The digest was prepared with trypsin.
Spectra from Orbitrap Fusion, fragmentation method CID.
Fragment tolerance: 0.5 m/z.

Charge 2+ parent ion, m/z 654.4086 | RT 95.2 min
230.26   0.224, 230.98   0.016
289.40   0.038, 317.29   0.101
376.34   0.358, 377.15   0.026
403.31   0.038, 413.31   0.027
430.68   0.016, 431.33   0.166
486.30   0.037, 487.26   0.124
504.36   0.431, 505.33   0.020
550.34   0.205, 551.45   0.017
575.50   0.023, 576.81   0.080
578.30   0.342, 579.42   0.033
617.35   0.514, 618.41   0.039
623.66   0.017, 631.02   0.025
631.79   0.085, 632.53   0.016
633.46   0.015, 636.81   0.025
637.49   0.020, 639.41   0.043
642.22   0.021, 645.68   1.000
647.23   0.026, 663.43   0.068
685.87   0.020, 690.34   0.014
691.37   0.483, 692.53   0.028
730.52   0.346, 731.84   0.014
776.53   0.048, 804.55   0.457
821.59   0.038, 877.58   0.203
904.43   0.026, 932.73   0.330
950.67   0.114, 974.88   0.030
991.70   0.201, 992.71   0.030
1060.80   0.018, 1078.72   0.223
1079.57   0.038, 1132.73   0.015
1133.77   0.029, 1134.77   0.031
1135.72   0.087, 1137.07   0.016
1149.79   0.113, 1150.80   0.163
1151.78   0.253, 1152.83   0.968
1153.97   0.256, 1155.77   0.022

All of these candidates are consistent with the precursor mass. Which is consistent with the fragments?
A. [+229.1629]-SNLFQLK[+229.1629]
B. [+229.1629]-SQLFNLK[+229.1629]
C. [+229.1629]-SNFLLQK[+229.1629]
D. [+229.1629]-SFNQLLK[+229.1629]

C, that is, [+229.1629]-SNFLLQK[+229.1629].

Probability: 99%
Identified fragments: 645.68 precursor-H2O 2+, 617.35 y3, 691.37 b4, 804.55 b5, 504.36 y2, 376.34 y1, 730.52 y4, 578.30 b3, 932.73 b6, 550.34 a3, 877.58 y5, 991.70 y6, 431.33 b2, 487.26 y2-NH3, 317.29 b1, 663.43 a4, 776.53 a5, 618.41 y3 iso1, 403.31 a2, 486.30 y2-H2O, 579.42 b3 iso1, 992.71 y6 iso1, 692.53 b4 iso1, 413.31 b2-H2O, 377.15 y1 iso1, 505.33 y2 iso1